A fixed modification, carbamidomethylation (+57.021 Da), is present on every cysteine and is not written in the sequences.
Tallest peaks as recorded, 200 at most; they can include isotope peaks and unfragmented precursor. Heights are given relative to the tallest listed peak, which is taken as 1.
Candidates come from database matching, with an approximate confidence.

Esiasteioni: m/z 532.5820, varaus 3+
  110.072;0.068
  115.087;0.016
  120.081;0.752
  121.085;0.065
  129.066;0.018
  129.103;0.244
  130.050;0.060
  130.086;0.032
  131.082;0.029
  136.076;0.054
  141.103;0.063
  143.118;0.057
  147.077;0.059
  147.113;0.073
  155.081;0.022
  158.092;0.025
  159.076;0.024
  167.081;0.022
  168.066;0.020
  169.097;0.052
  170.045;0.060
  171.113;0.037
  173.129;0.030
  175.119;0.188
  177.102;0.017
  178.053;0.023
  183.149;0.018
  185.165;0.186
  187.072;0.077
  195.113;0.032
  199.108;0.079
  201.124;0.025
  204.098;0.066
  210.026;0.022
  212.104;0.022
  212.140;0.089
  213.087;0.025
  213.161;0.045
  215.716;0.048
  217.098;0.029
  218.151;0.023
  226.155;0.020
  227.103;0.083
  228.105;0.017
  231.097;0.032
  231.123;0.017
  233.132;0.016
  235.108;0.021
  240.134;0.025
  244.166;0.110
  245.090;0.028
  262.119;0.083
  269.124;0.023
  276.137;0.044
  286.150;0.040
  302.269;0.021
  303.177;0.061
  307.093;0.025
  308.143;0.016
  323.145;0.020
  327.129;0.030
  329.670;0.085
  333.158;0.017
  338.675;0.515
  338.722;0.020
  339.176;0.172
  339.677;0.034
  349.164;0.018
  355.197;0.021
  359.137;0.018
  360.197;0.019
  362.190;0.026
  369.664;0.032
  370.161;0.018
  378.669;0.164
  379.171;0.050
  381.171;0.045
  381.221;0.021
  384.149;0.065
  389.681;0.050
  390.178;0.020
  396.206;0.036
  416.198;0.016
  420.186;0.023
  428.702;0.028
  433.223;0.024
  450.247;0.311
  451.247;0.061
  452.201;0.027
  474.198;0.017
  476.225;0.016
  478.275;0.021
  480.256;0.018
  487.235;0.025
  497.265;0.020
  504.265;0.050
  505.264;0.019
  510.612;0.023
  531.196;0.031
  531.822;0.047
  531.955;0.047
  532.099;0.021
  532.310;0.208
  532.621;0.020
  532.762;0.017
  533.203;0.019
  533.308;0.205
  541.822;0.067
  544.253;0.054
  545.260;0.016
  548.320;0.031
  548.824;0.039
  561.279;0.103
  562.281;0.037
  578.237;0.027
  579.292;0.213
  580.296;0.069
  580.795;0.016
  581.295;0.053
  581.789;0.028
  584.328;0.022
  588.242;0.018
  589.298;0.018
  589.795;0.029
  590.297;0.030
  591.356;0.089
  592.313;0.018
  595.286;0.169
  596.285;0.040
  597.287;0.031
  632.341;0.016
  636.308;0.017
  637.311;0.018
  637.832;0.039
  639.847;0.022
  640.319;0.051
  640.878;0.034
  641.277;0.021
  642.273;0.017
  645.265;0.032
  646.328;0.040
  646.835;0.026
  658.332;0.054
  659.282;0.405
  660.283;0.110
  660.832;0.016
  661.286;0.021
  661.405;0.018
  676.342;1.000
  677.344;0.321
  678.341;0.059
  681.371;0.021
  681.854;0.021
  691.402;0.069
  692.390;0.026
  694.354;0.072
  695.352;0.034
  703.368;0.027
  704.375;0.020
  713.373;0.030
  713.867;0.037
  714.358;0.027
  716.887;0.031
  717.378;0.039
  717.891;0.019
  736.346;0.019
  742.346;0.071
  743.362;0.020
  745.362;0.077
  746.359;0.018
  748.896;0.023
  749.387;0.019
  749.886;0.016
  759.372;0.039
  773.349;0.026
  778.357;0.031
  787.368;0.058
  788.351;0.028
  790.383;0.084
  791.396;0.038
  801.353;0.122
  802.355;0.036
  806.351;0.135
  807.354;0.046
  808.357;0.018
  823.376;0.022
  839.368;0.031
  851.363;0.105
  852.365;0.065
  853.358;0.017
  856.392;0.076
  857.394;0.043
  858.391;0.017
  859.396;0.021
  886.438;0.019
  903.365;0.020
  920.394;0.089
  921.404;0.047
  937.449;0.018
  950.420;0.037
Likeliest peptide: KM(ox)GPGGDFNPEFQR
Conf.: 99%
Modifications: oxidation on M2
Theoretical neutral mass: 1594.7198 Da
Mass error: +2.7 ppm
Share of listed intensity explained: 53%
Bond coverage: 11 of 13
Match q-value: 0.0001
Source protein: Plectin/eS10 N-terminal domain-containing protein (Esi_0071_0067, D7G639)
Neutral mass: 1594.724 Da
Interpreted peaks: y5 at 676.34, imm. F at 120.08, y5 2+ at 338.68, b7 at 659.28, y5 M+1 at 677.34, y3 at 450.25, y4 at 579.29, y1 at 175.12, y5 2+ M+1 at 339.18, b7-CH4SO at 595.29, b8 at 806.35, b7 M+1 at 660.28, y4-H2O at 561.28, b2-CH4SO at 212.14, b9 at 920.39, y5-H2O 2+ at 329.67, y6 at 790.38, int PE at 227.10, int FN at 262.12, int PE-CO at 199.11, b9-CH4SO at 856.39, y4 M+1 at 580.30, imm. F M+1 at 121.09, y2 at 303.18, y3 M+1 at 451.25, y5 M+2 at 678.34, y5-H2O at 658.33, b6 at 544.25, y4 M+2 at 581.30, b9 M+1 at 921.40, b8 M+1 at 807.35, b2 at 276.14, b9-CH4SO M+1 at 857.39, b7-CH4SO M+1 at 596.29, y2-NH3 at 286.15, y4-H2O M+1 at 562.28, y5 2+ M+2 at 339.68, a8 at 778.36, b7-CH4SO M+2 at 597.29, int PGGD at 327.13, b5 at 487.24, y1-NH3 at 158.09, y3-NH3 at 433.22, int GPGG at 269.12, int NP at 212.10, int GP at 155.08, b3 2+ at 167.08, b7-H2O at 641.28, b7 M+2 at 661.29, b9-NH3 at 903.37, b8 M+2 at 808.36, int PGGDFN at 588.24, int M(ox)GPG at 359.14, b6-CH4SO at 480.26, y7 at 937.45, int DFNP at 474.20, int PE M+1 at 228.11, b9-CH4SO M+2 at 858.39, b3 at 333.16, b6 M+1 at 545.26

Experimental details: Source species: Ectocarpus siliculosus. Recorded for this sample: strain: Ec32; material: histones from isolated nuclei; extract: acid-extracted histones, SDS-PAGE gel band, protease digest. Enzymatic digestion was performed using trypsin. Spectra were acquired by HCD fragmentation; the instrument was Q Exactive HF-X.